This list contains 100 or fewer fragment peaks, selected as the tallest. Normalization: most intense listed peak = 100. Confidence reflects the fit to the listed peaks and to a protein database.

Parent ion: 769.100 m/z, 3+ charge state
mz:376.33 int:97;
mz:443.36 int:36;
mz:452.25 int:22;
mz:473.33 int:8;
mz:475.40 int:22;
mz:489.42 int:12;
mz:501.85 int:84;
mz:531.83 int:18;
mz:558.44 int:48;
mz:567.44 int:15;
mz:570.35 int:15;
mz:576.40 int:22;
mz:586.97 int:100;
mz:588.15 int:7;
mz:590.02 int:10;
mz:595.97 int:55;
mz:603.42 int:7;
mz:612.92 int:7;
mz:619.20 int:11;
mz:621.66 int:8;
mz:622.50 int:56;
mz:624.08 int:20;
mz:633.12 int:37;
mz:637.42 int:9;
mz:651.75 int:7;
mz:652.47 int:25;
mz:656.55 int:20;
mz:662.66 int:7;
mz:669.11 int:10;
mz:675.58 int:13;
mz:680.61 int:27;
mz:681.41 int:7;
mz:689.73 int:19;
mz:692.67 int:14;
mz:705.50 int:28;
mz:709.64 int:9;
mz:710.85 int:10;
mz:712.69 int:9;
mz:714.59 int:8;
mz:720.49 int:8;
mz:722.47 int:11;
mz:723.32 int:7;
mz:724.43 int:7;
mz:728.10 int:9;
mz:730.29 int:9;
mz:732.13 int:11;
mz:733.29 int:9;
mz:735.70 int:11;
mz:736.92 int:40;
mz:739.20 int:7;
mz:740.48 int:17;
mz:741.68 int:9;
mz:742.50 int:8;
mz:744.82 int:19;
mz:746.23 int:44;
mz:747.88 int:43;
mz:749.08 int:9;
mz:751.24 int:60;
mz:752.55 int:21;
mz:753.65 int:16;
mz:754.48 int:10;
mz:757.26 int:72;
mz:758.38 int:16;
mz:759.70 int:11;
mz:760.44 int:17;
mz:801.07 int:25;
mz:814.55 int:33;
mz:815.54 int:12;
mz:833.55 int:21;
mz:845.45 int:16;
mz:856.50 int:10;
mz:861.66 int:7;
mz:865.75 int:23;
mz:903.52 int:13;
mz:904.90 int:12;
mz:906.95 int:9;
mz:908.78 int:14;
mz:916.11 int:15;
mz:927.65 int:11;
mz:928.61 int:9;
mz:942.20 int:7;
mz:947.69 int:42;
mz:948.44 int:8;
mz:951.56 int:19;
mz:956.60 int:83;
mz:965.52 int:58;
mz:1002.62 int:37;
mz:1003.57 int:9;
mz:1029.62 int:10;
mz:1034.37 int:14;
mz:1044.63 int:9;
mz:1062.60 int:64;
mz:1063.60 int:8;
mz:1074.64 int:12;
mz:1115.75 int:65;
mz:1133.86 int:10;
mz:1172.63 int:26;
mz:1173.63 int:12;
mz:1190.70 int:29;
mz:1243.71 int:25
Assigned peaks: y1 at 376.33, y2 at 475.40, y3 at 576.40, y4 at 705.50, y5 at 833.55, y6 at 948.44, y7 at 1062.60, y8²⁺ at 567.44, y9 at 1190.70, y9²⁺ at 595.97, y10²⁺ at 652.47, b5 at 740.48, b6 at 903.52, b7 at 1002.62, b8 at 1115.75, b8²⁺ at 558.44, b9²⁺ at 586.97, b10 at 1243.71, b10²⁺ at 622.50, b12²⁺ at 736.92, b13²⁺ at 801.07, b14²⁺ at 865.75, b15²⁺ at 916.11, b16²⁺ at 965.52, y7-H2O at 1044.63, b5-H2O at 722.47, b16-H2O²⁺ at 956.60, b7+i at 1003.57, y7+i at 1063.60
Proposed sequence: (tmt)-APIQTYVLGANN(deam)QETVK(tmt)
How sure: about even, 60%
Alternatives: (tmt)-APIQTYVLGAN(deam)NQETVK(tmt) - about even, 40%
The doubt is over which residue is modified.
Source protein: CWF19-like protein 1 (CWF19L1, Q69YN2)
Location: 63-79
Organism: Homo sapiens
Neutral mass: 2304.278 Da

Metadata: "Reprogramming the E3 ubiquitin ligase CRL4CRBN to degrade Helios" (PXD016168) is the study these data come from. This one is from Homo sapiens. Sample conditions: run type: fraction series; strain: Jurkat; material: cells; health: T-cell acute lymphoblastic leukemia cell line; time: 4 hours; tmt channels: vehicle (DMSO) x3, ALV1 1 µM, ALV2 1 µM; fraction: 14. Proteins were digested with trypsin. Instrument and fragmentation method: Orbitrap Fusion Lumos, CID. Fragment masses are of low resolution, good to about 0.5 m/z.